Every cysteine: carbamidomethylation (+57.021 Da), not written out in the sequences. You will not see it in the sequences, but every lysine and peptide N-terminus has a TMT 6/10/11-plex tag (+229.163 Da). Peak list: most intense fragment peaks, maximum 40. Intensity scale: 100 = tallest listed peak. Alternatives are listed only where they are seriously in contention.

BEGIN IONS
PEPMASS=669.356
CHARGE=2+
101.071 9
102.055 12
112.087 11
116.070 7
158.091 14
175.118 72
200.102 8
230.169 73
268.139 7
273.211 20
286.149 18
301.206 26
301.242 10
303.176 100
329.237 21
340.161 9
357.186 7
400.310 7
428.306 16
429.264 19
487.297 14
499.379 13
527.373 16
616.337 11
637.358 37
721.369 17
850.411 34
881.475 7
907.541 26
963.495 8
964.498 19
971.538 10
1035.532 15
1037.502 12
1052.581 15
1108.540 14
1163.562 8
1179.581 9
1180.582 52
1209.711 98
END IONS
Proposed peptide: AQYEEIAQR picked at isotope +1 0.90 / VVVM(+15.99)M(+15.99)VDQR 0.05
Another sequence also explains some of the peaks.
Modified residues: only the fixed ones; Formula: C55[13C]4H94N15[15N]O19; Theoretical neutral mass: 1335.6986 Da; Observed mass: 1336.697 Da (M+1 peak)
Peak assignments for the leading candidate: 175.118 -> y1 | 303.176 -> y2 | 487.297 -> y4 | 616.337 -> y5 | 301.206 -> b1 | 429.264 -> b2 | 721.369 -> b4 | 850.411 -> b5 | 963.495 -> b6 | 158.091 -> y1-NH3 | 286.149 -> y2-NH3 | 357.186 -> y3-NH3 | 273.211 -> a1 | 101.071 -> imm(Q) | 102.055 -> imm(E) | 112.087 -> imm(R-NH3) | 230.169 -> intact tag | 964.498 -> b6 iso1

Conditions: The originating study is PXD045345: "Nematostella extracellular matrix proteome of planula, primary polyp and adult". The specimen is from Nematostella vectensis. The sample: material: decellularized mesoglea (extracellular matrix). For digestion, trypsin was used. The spectra were recorded on Q Exactive.